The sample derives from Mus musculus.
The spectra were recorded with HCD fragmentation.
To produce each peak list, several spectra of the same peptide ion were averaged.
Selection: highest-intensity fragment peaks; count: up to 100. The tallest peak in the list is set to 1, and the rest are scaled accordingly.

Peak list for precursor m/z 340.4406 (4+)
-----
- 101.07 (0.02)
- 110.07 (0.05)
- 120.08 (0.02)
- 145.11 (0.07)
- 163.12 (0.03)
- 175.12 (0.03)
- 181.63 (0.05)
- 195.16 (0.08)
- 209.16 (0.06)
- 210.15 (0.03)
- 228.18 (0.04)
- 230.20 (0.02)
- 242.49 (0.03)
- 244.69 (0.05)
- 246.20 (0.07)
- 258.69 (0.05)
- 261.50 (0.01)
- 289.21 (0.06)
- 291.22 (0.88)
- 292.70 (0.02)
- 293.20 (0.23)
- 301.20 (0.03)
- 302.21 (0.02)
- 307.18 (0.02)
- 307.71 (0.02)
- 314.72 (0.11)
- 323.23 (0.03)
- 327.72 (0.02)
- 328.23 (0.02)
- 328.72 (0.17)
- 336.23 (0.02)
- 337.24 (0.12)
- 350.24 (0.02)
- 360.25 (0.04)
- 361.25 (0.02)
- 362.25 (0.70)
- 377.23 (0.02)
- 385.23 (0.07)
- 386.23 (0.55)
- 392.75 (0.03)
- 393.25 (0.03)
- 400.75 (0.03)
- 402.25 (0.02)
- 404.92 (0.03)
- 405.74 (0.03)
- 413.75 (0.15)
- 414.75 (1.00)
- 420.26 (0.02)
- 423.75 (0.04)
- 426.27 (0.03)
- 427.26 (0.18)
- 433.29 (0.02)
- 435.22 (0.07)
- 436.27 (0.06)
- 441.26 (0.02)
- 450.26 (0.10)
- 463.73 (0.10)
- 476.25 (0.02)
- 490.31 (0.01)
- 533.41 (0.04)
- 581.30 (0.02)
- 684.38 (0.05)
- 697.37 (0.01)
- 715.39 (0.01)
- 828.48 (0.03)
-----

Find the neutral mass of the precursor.
Multiplying (m/z − 1.00728) by 4 gives a neutral mass of 1357.733 Da.

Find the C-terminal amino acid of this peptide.
Lysine, written K.

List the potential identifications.
(+144.10)-K(+144.10)VS(+79.97)ADGAAK(+144.10) - 99%

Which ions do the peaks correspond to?
145.11 → intact tag
181.63 → y2^2+
209.16 → b1^2+
258.69 → b2^2+
291.22 → y1
293.20 → b3-98^2+
328.72 → b4-98^2+
362.25 → y2
386.23 → b5-98^2+
414.75 → b6-98^2+
433.29 → y3
435.22 → b5^2+
450.26 → b7-98^2+
463.73 → b6^2+
490.31 → y4
828.48 → b6-98

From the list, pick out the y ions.
y1, y2, y3 and y4.